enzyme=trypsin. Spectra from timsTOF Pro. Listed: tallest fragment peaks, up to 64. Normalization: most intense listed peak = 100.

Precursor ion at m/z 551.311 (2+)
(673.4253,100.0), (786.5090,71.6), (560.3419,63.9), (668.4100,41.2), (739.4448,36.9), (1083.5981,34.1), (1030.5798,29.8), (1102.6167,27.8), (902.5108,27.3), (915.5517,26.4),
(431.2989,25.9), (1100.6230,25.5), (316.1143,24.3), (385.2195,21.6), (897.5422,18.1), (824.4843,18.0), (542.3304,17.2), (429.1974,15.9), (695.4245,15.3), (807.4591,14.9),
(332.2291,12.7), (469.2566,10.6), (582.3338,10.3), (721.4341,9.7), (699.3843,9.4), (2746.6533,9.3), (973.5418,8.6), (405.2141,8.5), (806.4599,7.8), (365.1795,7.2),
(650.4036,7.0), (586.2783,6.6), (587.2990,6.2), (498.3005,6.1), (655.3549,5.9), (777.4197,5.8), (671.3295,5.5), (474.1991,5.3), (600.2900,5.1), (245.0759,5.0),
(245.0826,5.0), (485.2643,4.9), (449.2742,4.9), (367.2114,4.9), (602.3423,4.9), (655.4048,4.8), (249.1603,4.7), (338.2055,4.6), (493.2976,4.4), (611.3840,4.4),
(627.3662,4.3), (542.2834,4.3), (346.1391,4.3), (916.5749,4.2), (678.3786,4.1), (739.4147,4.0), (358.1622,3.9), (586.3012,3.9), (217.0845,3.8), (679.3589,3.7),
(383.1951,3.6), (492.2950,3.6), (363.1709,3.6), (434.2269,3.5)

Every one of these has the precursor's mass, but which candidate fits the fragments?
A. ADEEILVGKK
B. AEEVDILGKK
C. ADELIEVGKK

(C)
Number of matched b and y ions: 7 for A, 4 for B and 11 for C.

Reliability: very high, 99%
Peaks accounted for:
332.2291 → y3
431.2989 → y4
560.3419 → y5
673.4253 → y6
786.5090 → y7
915.5517 → y8
1030.5798 → y9
316.1143 → b3
429.1974 → b4
542.2834 → b5
671.3295 → b6
542.3304 → y5-H2O
897.5422 → y8-H2O
449.2742 → y8-H2O++
469.2566 → b9-H2O++
217.0845 → int(DE-CO)
245.0759 → int(DE)
358.1622 → int(DEL)
485.2643 → int(ELIE)